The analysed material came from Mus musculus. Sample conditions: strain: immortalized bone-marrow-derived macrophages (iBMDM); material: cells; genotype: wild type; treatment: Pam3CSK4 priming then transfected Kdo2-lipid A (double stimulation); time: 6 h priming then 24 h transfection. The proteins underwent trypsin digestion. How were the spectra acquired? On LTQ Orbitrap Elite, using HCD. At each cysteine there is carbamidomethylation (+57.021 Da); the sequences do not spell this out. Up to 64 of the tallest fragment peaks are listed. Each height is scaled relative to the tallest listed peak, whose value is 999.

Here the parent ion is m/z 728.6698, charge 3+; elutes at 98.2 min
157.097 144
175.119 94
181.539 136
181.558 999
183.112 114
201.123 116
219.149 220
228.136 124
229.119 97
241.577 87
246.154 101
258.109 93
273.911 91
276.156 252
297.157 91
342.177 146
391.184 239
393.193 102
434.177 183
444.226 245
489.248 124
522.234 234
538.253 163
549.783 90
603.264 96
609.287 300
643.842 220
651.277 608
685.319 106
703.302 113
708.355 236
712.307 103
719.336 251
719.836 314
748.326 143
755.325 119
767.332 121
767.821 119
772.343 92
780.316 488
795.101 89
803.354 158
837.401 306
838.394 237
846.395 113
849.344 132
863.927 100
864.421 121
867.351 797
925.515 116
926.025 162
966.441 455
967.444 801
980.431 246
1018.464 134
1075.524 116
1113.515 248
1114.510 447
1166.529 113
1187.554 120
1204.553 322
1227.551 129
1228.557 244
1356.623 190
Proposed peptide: VFSWLQQEGELSEEEM[Oxidation]AR, probability 99%
Modifications: oxidation on M16 | Calculated monoisotopic mass: 2182.9841 Da | Intensity explained: 32% | Backbone bonds with an ion: 10 of 17 | Source protein: Trifunctional purine biosynthetic protein adenosine-3 (Gart, Q64737) | Position in protein: 712-729 | Taxon: Mus musculus | Measured neutral mass: 2182.988 Da
Assignments:
157.097 144 ?
175.119 94 y1
181.539 136 ?
181.558 999 ?
183.112 114 ?
201.123 116 ?
219.149 220 a2
228.136 124 ?
229.119 97 ?
241.577 87 ?
246.154 101 y2
258.109 93 ?
273.911 91 ?
276.156 252 ?
297.157 91 ?
342.177 146 ?
391.184 239 ?
393.193 102 y3
434.177 183 y7^2+
444.226 245 ?
489.248 124 ?
522.234 234 y4
538.253 163 ?
549.783 90 ?
603.264 96 ?
609.287 300 ?
643.842 220 ?
651.277 608 y5
685.319 106 ?
703.302 113 y12-H2O^2+
708.355 236 ?
712.307 103 y12^2+
719.336 251 ?
719.836 314 ?
748.326 143 ?
755.325 119 ?
767.332 121 y13-H2O^2+
767.821 119 y13-NH3^2+
772.343 92 ?
780.316 488 y6
795.101 89 ?
803.354 158 y7-CH4SO
837.401 306 ?
838.394 237 ?
846.395 113 ?
849.344 132 y7-H2O
863.927 100 ?
864.421 121 ?
867.351 797 y7
925.515 116 ?
926.025 162 ?
966.441 455 ?
967.444 801 ?
980.431 246 y8
1018.464 134 ?
1075.524 116 b9
1113.515 248 ?
1114.510 447 ?
1166.529 113 ?
1187.554 120 b10-NH3
1204.553 322 b10
1227.551 129 ?
1228.557 244 ?
1356.623 190 ?